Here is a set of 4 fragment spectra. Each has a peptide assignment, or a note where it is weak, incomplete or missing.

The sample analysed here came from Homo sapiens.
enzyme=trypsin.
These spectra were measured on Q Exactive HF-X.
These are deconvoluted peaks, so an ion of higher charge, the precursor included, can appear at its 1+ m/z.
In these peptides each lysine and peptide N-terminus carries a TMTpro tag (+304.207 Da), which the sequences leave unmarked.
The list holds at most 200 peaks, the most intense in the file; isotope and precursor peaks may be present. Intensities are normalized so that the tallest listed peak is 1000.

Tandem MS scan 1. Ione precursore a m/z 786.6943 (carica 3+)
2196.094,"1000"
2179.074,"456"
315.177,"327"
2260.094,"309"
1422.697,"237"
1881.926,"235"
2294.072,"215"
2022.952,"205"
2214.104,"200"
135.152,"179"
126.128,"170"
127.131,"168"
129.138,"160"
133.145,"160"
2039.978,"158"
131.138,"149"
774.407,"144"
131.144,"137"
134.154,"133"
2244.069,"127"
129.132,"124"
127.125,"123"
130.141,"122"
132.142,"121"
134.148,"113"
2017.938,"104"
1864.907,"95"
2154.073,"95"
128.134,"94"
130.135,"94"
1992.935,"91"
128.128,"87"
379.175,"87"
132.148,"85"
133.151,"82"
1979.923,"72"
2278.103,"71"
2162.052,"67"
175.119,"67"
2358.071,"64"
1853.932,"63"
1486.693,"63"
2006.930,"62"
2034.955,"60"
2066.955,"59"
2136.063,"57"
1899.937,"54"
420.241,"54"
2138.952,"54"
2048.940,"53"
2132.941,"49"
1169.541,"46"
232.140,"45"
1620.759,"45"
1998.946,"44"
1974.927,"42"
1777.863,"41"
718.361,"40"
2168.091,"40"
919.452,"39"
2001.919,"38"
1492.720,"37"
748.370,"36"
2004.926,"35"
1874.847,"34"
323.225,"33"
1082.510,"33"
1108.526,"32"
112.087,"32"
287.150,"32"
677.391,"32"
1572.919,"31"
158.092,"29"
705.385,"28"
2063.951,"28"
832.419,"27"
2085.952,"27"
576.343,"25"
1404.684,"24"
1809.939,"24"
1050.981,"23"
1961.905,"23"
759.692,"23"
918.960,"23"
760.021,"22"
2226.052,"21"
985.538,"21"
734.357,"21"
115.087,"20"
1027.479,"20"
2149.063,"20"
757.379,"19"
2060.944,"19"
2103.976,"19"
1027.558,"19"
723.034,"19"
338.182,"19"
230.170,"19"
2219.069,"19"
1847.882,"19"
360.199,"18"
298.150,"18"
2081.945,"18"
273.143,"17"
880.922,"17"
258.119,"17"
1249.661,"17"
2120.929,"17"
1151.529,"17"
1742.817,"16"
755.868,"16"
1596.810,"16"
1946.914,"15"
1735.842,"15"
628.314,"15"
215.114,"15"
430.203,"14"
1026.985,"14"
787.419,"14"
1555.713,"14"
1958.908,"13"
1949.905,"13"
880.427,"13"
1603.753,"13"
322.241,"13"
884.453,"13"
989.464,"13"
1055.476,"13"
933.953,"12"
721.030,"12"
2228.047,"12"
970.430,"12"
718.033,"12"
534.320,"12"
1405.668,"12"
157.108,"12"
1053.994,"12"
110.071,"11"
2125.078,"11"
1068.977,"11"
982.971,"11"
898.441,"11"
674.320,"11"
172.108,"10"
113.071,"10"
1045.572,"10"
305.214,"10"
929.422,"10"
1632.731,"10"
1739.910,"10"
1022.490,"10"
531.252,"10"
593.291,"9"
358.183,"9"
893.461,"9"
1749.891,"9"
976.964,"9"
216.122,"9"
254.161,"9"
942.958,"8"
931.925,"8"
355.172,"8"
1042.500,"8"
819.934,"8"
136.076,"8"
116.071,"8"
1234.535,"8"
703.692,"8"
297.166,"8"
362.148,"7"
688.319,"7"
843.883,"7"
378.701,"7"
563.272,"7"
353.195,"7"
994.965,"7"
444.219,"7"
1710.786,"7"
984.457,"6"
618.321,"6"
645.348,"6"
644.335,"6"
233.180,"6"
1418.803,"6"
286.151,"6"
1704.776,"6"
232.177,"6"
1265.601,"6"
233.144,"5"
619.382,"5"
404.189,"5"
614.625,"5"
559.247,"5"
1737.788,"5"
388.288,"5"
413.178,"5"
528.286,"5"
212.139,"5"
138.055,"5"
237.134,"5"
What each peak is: y1+ 175.119; y2+ 232.140; y3+ 379.175; y13+ 1486.693; b1+ 420.241; b2+ 576.343; b3+ 705.385; b3++ 353.195; b6++ 563.272; b8++ 688.319; y1-H2O+ 157.108; y1-NH3+ 158.092; y2-NH3+ 215.114; y3-CH4SO+ 315.177; y3-NH3+ 362.148; y4-CH4SO+ 430.203; y5-CH4SO+ 531.252; y6-CH4SO+ 644.335; y8-CH4SO+ 832.419; y9-CH4SO+ 919.452; y10-CH4SO+ 1082.510; y11-CH4SO+ 1169.541; y13-CH4SO+ 1422.697; y14-H3PO4+ 1555.713; y16-CH4SO+ 1874.847; b4-H3PO4+ 774.407; b6-H3PO4+ 1027.558; b11-H2O+ 1632.731; b14-H3PO4+ 1881.926; b14-H2O+ 1961.905; a3+ 677.391; precursor+ 2358.071; immonium R-NH3 112.087; immonium Y 136.076; cleaved tag 305.214; reporter ion 126.128; reporter ion 127.125; reporter ion 127.131; reporter ion 128.128; reporter ion 128.134; reporter ion 129.132; reporter ion 129.138; reporter ion 130.135; reporter ion 130.141; reporter ion 131.138; reporter ion 131.144; reporter ion 132.142; reporter ion 132.148; reporter ion 133.145; reporter ion 133.151; reporter ion 134.148; reporter ion 134.154; reporter ion 135.152; y2+ 13C 233.144
Proposed peptides: {"DRES(ph)PRSYSSTLTDM(ox)GR": 0.90}
PTMs: phosphorylation on S4 and oxidation on M15 | Theoretical neutral mass: 2357.0643 Da | Protein's organism: Homo sapiens

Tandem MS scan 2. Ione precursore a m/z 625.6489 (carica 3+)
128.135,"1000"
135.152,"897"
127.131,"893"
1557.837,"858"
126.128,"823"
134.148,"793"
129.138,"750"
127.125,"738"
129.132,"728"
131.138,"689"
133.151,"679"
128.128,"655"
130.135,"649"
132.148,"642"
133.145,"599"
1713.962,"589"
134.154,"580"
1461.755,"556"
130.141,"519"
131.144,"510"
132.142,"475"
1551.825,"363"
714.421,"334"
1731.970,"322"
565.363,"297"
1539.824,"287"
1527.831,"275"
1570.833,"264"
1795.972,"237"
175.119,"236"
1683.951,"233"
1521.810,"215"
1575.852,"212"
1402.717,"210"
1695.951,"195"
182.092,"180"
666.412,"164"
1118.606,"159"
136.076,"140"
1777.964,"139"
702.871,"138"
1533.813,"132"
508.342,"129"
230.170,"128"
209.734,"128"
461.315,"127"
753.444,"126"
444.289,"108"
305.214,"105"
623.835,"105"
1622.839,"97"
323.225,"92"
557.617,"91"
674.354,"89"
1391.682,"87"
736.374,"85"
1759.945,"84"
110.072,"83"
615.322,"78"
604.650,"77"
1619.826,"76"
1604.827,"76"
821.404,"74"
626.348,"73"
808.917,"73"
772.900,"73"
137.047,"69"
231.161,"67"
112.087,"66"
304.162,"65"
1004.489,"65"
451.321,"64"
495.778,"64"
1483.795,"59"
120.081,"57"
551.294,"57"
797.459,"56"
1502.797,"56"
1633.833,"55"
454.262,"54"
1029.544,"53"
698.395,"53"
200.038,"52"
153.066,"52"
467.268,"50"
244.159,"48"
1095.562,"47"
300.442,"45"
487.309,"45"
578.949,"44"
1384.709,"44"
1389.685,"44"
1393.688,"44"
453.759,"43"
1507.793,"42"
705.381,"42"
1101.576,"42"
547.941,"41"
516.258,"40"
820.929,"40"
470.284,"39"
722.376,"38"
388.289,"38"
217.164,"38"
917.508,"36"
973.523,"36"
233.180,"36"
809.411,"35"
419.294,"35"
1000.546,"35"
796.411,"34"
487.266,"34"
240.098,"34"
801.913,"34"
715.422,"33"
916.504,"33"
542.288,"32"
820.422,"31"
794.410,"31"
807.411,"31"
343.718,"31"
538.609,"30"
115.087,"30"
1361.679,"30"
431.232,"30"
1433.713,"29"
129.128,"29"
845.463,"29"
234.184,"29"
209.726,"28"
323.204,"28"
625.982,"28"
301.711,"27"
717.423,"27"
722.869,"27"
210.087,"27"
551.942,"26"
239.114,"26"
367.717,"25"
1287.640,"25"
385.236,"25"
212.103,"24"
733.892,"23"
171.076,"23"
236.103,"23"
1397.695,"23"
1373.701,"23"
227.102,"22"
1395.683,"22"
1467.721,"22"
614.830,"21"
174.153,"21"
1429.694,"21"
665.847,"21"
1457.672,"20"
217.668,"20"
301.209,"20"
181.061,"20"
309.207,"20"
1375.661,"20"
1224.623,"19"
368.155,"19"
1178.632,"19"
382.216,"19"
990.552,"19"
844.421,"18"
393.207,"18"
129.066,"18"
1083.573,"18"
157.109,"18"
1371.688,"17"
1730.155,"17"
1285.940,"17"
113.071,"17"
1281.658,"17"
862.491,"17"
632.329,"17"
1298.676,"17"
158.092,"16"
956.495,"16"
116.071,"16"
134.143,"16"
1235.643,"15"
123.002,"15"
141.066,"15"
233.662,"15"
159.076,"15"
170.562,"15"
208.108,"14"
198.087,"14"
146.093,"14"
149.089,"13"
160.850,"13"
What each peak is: y1+ 451.321; y2+ 508.342; y3+ 565.363; y4+ 666.412; y5+ 753.444; y6+ 916.504; b1+ 461.315; b1++ 231.161; b3++ 323.204; b4-H3PO4+ 714.421; b5-H3PO4++ 431.232; immonium R-NH3 112.087; immonium Y 136.076; cleaved tag 305.214; reporter ion 126.128; reporter ion 127.125; reporter ion 127.131; reporter ion 128.128; reporter ion 128.135; reporter ion 129.128; reporter ion 129.132; reporter ion 129.138; reporter ion 130.135; reporter ion 130.141; reporter ion 131.138; reporter ion 131.144; reporter ion 132.142; reporter ion 132.148; reporter ion 133.145; reporter ion 133.151; reporter ion 134.143; reporter ion 134.148; reporter ion 134.154; reporter ion 135.152; b4-H3PO4+ 13C 715.422; y6+ 13C 917.508
Proposed peptides: {"RPSS(ph)M(ox)YSTGGK": 0.55, "RPS(ph)SM(ox)YSTGGK": 0.25, "RPSSM(ox)Y(ph)STGGK": 0.10}
These differ only in where the modification sits.
Protein's organism: Homo sapiens

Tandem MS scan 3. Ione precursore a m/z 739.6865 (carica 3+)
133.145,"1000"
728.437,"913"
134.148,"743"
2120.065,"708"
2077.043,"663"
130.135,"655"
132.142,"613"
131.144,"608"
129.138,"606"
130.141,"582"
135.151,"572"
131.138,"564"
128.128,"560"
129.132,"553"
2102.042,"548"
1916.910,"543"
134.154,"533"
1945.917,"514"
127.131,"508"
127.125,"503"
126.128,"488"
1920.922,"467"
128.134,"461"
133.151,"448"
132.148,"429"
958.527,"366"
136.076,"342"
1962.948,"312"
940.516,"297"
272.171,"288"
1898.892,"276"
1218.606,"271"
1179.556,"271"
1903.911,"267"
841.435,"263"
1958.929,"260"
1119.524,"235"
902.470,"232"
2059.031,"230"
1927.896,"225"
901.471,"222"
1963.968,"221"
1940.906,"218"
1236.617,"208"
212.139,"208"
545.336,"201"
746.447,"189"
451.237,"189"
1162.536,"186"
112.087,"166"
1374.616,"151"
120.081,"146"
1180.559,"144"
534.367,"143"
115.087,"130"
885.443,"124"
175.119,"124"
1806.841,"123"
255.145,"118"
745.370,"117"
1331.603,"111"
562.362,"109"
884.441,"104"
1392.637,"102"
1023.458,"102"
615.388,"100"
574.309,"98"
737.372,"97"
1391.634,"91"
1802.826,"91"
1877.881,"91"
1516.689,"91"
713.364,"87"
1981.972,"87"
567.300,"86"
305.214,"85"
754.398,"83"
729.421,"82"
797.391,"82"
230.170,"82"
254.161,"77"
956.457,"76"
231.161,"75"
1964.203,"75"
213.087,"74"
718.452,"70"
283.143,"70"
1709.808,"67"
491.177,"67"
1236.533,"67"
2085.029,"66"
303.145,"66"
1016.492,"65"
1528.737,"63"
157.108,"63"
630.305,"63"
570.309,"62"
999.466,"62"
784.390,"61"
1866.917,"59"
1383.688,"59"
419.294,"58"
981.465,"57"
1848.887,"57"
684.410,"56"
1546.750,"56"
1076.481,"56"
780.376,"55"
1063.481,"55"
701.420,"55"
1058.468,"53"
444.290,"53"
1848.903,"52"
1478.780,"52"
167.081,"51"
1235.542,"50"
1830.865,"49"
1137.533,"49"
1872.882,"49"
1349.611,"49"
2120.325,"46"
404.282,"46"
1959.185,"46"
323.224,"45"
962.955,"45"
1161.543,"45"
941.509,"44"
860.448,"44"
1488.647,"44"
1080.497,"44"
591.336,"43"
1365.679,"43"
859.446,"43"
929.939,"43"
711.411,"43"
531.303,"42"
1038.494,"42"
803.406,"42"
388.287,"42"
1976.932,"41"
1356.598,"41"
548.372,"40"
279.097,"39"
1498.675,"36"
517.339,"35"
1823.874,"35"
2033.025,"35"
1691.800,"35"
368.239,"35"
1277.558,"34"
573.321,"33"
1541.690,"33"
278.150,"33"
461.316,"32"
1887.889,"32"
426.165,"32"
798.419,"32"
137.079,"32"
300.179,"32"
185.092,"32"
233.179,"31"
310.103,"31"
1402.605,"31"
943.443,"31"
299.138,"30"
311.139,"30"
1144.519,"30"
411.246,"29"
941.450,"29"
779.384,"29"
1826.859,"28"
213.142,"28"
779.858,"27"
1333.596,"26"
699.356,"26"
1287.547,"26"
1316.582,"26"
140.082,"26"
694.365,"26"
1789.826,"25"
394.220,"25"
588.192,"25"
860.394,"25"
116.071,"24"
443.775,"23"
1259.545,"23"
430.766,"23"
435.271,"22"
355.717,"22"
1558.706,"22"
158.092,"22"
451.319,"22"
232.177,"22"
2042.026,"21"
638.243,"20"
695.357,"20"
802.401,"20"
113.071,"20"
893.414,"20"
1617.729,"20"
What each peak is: y1+ 175.119; y2+ 272.171; y4+ 591.336; y5+ 754.398; y6+ 901.471; y6++ 451.237; y7+ 1016.492; y8+ 1179.556; y10+ 1391.634; b1+ 461.316; b1++ 231.161; b2+ 562.362; b6+ 1038.494; b8+ 1316.582; y1-H2O+ 157.108; y1-NH3+ 158.092; y2-H2O+ 254.161; y2-NH3+ 255.145; y3-NH3+ 411.246; y4-H2O+ 573.321; y4-NH3+ 574.309; y5-NH3+ 737.372; y6-NH3+ 884.441; y7-NH3+ 999.466; y8-H2O+ 1161.543; y8-NH3+ 1162.536; y9-NH3+ 1277.558; y10-NH3+ 1374.616; b2-NH3+ 545.336; b4-H3PO4+ 728.437; b6-H3PO4+ 940.516; b8-H3PO4+ 1218.606; b9-H3PO4+ 1365.679; b10-H3PO4+ 1528.737; b11-H3PO4+ 1691.800; a2+ 534.367; internal-YDF 426.165; internal-PDYD 491.177; internal-FYYR 630.305; internal-PDYDF 638.243; immonium R-NH3 112.087; immonium F 120.081; immonium Y 136.076; cleaved tag 305.214; reporter ion 126.128; reporter ion 127.125; reporter ion 127.131; reporter ion 128.128; reporter ion 128.134; reporter ion 129.132; reporter ion 129.138; reporter ion 130.135; reporter ion 130.141; reporter ion 131.138; reporter ion 131.144; reporter ion 132.142; reporter ion 132.148; reporter ion 133.145; reporter ion 133.151; reporter ion 134.148; reporter ion 134.154; reporter ion 135.151; immonium Y 13C 137.079; y6+ 13C 902.470; y8+ 13C 1180.559; y10+ 13C 1392.637
Proposed peptides: {"RTPS(ph)PDYDFYYRPR": 0.99}
PTMs: phosphorylation on S4 | Theoretical neutral mass: 2216.0377 Da | Protein's organism: Homo sapiens

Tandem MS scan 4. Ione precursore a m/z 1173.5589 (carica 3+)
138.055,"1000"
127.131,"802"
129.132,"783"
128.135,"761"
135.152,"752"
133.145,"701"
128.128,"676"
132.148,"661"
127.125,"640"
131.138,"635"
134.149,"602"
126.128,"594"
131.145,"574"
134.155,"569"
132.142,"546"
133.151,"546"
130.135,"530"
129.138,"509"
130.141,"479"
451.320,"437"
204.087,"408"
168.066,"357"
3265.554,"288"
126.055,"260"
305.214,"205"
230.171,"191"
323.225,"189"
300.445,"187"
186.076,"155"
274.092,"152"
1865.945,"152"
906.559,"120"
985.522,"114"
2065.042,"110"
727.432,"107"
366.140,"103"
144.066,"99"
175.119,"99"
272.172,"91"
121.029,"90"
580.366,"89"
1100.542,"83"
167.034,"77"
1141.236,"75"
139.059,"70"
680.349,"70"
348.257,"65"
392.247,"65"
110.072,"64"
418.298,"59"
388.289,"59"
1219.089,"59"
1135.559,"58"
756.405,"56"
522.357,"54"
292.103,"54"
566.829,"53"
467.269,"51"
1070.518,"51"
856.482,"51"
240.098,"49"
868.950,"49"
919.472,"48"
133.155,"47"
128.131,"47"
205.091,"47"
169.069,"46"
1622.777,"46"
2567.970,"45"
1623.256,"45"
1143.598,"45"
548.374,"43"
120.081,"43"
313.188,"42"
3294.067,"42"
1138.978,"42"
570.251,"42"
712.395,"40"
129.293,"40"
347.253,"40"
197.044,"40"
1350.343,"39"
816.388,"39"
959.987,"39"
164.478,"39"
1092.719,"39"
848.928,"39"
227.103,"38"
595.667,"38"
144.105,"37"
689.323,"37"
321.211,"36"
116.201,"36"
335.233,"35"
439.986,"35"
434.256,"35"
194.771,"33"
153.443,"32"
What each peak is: y1+ 451.320; y2+ 580.366; y3+ 727.432; y4+ 856.482; y5+ 985.522; y6+ 1100.542; b1+ 392.247; b7+ 1143.598; b8-H3PO4++ 566.829; b11-H3PO4++ 712.395; b14-H3PO4++ 868.950; b15-H3PO4+ 1865.945; b17-H3PO4+ 2065.042; immonium F 120.081; cleaved tag 305.214; reporter ion 126.128; reporter ion 127.125; reporter ion 127.131; reporter ion 128.128; reporter ion 128.131; reporter ion 128.135; reporter ion 129.132; reporter ion 129.138; reporter ion 130.135; reporter ion 130.141; reporter ion 131.138; reporter ion 131.145; reporter ion 132.142; reporter ion 132.148; reporter ion 133.145; reporter ion 133.151; reporter ion 133.155; reporter ion 134.149; reporter ion 134.155; reporter ion 135.152
Proposed peptides: {"SFGT(ph)RPLSSGFSPEEAQQQDEEFEK": 0.55, "SFGTRPLS(ph)SGFSPEEAQQQDEEFEK": 0.35}
These differ only in where the modification sits.
Protein's organism: Homo sapiens